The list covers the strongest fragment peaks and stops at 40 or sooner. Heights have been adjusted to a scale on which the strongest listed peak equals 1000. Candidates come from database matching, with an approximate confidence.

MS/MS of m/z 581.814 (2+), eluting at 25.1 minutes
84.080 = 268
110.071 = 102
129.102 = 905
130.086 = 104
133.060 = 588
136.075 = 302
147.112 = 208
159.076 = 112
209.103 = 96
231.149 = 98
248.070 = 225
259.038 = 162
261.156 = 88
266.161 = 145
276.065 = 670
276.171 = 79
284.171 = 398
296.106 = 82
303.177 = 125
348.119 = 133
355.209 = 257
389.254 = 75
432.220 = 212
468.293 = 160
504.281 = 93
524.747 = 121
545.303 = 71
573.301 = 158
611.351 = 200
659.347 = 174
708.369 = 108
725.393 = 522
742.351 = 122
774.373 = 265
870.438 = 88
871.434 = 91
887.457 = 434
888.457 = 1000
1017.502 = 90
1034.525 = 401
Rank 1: KFIDNIGNNK
Reliability: confident, 99%
Modified residues: none; Elemental formula: C51H83N15O16; Explained intensity: 39%; Bond coverage: 8 of 9; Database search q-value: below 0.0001; Precursor neutral mass: 1161.613 Da; Order taken from the database: G7-N8
Peak annotations: 129.102: y1-H2O, 887.457: y8, 1034.525: y9, 84.080: imm. K-NH3, 774.373: y7, 432.220: y4, 147.112: y1, 659.347: y6, 573.301: prec-NH3++, 130.086: y1-NH3, 504.281: b4, 1017.502: y9-NH3, 261.156: y2, 870.438: y8-NH3, 276.171: b2, 389.254: b3, 545.303: y5

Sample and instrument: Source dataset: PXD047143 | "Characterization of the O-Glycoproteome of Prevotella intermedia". The sample under study is from Prevotella intermedia ATCC 25611 = DSM 20706. Recorded for this sample: strain: ATCC 25611. The enzyme used for digestion was trypsin. Source instrument: Orbitrap Fusion Lumos.